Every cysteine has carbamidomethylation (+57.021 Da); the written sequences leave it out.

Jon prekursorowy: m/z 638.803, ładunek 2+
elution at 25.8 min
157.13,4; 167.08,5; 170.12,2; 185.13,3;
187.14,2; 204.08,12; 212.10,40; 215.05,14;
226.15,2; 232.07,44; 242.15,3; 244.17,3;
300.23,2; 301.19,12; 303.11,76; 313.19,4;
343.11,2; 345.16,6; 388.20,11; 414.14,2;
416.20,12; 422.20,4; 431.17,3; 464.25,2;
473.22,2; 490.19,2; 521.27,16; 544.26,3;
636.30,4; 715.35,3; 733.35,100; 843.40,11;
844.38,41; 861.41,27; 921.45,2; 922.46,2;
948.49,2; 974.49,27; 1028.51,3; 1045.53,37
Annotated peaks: internal AI-CO at 157.13, internal AI at 185.13, a2 at 204.08, y2-H2O at 226.15, b2 at 232.07, internal IQ at 242.15, y2 at 244.17, y3 at 301.19, b3 at 303.11, internal AIQ at 313.19, internal CAI at 345.16, a4 at 388.20, b4 at 416.20, y8-H2O^2+ at 422.20, y4 at 464.25, internal CAIQ at 473.22, internal PDGYG at 490.19, y5 at 521.27, b5 at 544.26, y6 at 636.30, y7-H2O at 715.35, y7 at 733.35, y8-H2O at 843.40, y8-NH3 at 844.38, y8 at 861.41, y9 at 974.49, y10-NH3 at 1028.51, y10 at 1045.53
Possible sequences: {"ACAIQPDGYGPK": 0.99}
Modified residues: only the fixed ones
Theoretical neutral mass: 1275.5918 Da
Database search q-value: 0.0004
Measured neutral mass: 1275.591 Da
Order not shown by the fragments: A1-C2, P11-K12

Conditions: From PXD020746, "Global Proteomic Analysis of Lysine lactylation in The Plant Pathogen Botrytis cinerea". The sample: organism: Botrytis cinerea; strain: B05.10; material: mycelium; genotype: wild type; medium: YEPD; extract: anti-lactyllysine enriched tryptic peptides. Digestion protease: trypsin. Fragmentation by HCD; spectra measured on Q Exactive HF.